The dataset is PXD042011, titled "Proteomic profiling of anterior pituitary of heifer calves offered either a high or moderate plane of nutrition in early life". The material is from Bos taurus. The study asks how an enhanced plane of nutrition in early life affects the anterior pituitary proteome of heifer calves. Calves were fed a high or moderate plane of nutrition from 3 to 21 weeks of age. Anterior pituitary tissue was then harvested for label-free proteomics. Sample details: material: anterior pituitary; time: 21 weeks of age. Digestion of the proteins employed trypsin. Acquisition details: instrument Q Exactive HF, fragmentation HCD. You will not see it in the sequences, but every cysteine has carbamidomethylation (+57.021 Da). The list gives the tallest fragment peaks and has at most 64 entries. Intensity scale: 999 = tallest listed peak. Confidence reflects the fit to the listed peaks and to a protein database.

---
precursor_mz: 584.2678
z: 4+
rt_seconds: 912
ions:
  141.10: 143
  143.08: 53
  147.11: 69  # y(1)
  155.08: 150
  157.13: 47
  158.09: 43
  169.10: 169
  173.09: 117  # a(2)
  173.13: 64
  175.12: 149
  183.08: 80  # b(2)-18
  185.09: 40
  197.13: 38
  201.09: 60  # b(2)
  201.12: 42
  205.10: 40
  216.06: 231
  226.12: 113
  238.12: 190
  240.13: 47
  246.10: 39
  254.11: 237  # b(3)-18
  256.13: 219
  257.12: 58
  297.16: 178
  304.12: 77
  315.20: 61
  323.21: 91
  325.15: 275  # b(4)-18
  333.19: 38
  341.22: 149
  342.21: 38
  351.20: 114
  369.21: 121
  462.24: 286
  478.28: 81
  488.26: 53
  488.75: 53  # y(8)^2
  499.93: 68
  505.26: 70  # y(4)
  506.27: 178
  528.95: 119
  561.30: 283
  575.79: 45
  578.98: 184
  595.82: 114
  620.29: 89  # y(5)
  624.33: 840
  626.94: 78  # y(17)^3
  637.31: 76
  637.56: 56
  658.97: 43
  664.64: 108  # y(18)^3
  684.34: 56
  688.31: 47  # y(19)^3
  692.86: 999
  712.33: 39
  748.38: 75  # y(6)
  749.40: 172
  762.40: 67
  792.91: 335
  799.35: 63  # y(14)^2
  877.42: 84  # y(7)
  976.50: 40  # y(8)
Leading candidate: EAAALGSHGSCSTEVEKDTQEK
Confidence: almost certain, 99%
PTMs: only the fixed ones
Calculated monoisotopic mass: 2333.0441 Da
Intensity explained: 18%
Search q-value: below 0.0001
Protein: V-type proton ATPase subunit G 1 (ATP6V1G1, P79251)
Residues: 59-80
Measured neutral mass: 2333.042 Da
Order not shown by the fragments: E1-A2, G6-H8, G9-E14, T19-E21